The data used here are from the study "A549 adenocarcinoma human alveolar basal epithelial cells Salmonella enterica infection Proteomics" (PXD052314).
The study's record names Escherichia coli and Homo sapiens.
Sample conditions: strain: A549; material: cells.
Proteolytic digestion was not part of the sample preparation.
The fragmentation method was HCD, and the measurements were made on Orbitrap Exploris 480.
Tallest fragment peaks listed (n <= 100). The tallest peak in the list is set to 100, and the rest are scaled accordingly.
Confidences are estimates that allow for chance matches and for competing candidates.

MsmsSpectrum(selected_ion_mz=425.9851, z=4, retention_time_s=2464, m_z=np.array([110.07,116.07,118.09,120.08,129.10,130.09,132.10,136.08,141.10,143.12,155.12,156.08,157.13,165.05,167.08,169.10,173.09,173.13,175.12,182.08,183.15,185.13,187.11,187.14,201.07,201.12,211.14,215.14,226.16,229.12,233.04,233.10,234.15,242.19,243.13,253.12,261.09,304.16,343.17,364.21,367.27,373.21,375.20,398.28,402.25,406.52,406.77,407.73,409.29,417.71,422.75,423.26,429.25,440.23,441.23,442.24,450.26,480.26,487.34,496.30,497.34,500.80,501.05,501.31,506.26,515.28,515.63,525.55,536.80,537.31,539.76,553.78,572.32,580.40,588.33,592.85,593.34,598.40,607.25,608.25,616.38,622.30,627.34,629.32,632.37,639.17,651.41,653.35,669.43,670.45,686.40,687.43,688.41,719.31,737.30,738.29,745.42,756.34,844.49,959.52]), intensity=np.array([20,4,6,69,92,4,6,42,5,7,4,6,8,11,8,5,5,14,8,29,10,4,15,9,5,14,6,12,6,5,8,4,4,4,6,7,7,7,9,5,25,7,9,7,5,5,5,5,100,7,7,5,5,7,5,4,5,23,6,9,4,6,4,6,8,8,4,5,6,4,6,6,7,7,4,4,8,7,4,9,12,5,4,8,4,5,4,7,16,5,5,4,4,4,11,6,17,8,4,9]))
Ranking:
1. SNKVEAIDVEEAKRL	90%
Modifications: none; Elemental formula: C72H125N21O26; Matched intensity: 12%; Bond coverage: 9 of 14; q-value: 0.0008; Source protein: DNA replication licensing factor MCM4 (MCM4, P33991); Species: Homo sapiens; Observed mass: 1699.911 Da
Assigned peaks:
| m/z | ion |
|---|---|
| 132.10 | y1+ +L |
| 487.34 | y4+ +AKR |
| 616.38 | y5+ +E |
| 745.42 | y6+ +E |
| 373.21 | y6++ |
| 844.49 | y7+ +V |
| 422.75 | y7++ |
| 959.52 | y8+ +D |
| 480.26 | y8++ |
| 536.80 | y9++ +I |
| 572.32 | y10++ +A |
| 429.25 | b4+ |
| 629.32 | b6+ +EA |
| 364.21 | y6-H2O++ |